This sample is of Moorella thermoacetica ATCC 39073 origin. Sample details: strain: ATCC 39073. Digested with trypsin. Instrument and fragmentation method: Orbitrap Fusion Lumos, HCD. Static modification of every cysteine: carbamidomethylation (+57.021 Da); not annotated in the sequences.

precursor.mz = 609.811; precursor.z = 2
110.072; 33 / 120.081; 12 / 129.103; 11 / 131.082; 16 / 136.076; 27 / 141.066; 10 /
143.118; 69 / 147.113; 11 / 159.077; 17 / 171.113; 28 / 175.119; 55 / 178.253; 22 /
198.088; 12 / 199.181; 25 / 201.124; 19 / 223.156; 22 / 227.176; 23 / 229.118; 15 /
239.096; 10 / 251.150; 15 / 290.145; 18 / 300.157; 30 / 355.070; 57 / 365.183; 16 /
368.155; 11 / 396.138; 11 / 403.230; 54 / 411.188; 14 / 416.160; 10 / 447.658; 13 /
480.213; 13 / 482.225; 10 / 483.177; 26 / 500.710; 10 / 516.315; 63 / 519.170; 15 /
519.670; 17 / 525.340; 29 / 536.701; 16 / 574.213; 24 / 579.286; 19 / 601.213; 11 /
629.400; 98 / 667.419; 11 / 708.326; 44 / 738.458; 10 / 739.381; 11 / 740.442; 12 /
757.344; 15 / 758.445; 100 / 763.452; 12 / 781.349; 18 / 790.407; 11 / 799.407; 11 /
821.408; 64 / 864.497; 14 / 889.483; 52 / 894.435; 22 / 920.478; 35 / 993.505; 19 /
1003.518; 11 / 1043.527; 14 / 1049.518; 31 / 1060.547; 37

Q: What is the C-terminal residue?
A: Arginine (R)

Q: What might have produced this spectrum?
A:
* GTGNMELILDR: high

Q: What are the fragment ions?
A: y1 at 175.119, y2 at 290.145, y3 at 403.230, y4 at 516.315, y5 at 629.400, y6 at 758.445, y7 at 889.483, y8 at 1003.518, y9 at 1060.547, b2 at 159.077, y9-NH3 at 1043.527, b2-H2O at 141.066, b3-H2O at 198.088, a2 at 131.082

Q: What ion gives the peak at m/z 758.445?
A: The signal at m/z 758.445 corresponds to y6, namely the last 6 residues (ELILDR), charge 1+.

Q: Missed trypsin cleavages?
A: No, none.